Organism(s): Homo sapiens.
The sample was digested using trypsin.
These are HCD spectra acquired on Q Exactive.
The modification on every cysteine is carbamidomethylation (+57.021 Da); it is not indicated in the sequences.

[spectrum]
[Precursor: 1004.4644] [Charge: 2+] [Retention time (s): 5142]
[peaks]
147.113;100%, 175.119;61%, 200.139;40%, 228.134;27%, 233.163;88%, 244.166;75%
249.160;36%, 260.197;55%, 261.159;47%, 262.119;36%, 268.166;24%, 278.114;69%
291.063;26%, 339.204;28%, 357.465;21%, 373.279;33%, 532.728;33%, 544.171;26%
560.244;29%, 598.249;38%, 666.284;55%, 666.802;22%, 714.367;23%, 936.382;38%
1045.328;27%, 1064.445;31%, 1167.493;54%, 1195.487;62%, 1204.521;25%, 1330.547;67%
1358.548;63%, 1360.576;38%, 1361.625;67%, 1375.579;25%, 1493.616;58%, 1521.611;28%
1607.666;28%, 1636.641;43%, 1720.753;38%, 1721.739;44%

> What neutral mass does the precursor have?
Applying (m/z − 1.00728) × 2 yields 2006.914 Da.

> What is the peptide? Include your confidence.
LFECDRDQMYYNLLK
Confidence: secure

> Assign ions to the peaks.
y1 (147.113) | a2 (233.163) | y2 (260.197) | b2 (261.159) | y3 (373.279) | b8++ (532.728) | b9++ (598.249) | b7 (936.382) | b8 (1064.445) | a9 (1167.493) | b9 (1195.487) | a10 (1330.547) | b10 (1358.548) | a11 (1493.616) | b11 (1521.611)

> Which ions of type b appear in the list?
b2, b7, b8, b9, b10 and b11.

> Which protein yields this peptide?
Leucine-rich PPR motif-containing protein, mitochondrial (LRPPRC, P42704), residues 949 to 963.

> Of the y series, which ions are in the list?
y1, y2 and y3.

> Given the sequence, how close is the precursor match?
The computed m/z is 1004.4688; the error is therefore -4.4 ppm.